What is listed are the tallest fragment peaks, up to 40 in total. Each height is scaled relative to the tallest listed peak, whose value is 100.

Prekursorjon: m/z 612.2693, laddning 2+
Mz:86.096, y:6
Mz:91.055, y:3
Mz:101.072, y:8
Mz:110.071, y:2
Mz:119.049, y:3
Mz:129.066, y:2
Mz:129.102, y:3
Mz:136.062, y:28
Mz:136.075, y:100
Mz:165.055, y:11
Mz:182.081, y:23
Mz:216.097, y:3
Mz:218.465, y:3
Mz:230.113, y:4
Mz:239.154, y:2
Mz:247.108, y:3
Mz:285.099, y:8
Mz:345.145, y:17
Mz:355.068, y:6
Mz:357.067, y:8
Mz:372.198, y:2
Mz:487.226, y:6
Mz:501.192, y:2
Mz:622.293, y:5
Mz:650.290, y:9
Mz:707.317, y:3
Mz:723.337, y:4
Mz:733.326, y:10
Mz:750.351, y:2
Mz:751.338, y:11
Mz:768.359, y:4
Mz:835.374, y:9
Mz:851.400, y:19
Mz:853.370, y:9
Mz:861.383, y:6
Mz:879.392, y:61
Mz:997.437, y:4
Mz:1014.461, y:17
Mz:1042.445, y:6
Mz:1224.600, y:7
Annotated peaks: [(182.081, "y(1)"), (345.145, "y(2)"), (216.097, "b(2)"), (372.198, "b(3)"), (487.226, "b(4)"), (650.290, "b(5)"), (751.338, "b(6)"), (879.392, "b(7)"), (733.326, "b(6)-H2O"), (861.383, "b(7)-H2O"), (622.293, "a(5)"), (851.400, "a(7)"), (230.113, "int TQ"), (101.072, "imm(Q)"), (136.075, "imm(Y)")]
Candidate: SQRDYTQYY
Reliability: 0.99
Also possible: nothing close
Modifications: none
Chemical formula: C54H74N14O19
Cleavages seen: 7 of 8
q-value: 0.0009
Species: Homo sapiens
Order taken from the database: S1-Q2

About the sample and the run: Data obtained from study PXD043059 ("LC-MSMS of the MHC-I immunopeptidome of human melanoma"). The sample material stems from Homo sapiens. Conditions of this sample: extract: MHC class I immunoprecipitated peptides. The samples were not digested with a protease. The instrument in this experiment was orbitrap.